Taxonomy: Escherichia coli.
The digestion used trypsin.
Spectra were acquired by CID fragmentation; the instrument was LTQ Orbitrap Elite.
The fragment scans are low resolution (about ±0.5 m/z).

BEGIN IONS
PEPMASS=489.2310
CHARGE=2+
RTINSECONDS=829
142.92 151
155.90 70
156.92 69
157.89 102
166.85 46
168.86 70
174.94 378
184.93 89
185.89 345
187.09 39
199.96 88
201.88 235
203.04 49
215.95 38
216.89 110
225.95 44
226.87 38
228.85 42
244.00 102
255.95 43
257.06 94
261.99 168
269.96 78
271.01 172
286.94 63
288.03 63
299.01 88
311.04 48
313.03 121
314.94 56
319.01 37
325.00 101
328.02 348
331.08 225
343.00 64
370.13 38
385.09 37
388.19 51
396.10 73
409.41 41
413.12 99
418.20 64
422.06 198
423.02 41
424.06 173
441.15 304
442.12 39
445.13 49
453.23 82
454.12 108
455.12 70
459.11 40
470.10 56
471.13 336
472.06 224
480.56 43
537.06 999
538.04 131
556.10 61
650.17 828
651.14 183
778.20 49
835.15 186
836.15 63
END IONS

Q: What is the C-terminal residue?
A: R = arginine.

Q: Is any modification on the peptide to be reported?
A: Yes, this peptide has carbamidomethylation on C7.

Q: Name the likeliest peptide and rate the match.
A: AAGQIDC[Carbamidomethyl]SR (confidence 99%)

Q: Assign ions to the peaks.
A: y4 at 537.06; y5 at 650.17; y1 at 174.94; b4 at 328.02; b5 at 441.15; y3 at 422.06; y7 at 835.15; y5 iso1 at 651.14; b5-NH3 at 424.06; y2 at 261.99; b2 at 142.92; y4 iso1 at 538.04; y8(2+) at 454.12; y2-H2O at 244.00; y1-NH3 at 157.89; a5 at 413.12; b3 at 199.96; y7(2+) at 418.20; y7 iso1 at 836.15; b6 at 556.10; y6 at 778.20; b4-NH3 at 311.04; b5 iso1 at 442.12

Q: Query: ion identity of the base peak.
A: m/z 537.06 = y4; the last 4 residues (DCSR), charge 1+.

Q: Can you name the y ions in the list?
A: y1, y2, y3, y4, y5, y6, y7 and y8.

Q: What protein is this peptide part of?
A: Inner membrane protein YagU (yagU, P0AAA2), residues 60 to 68.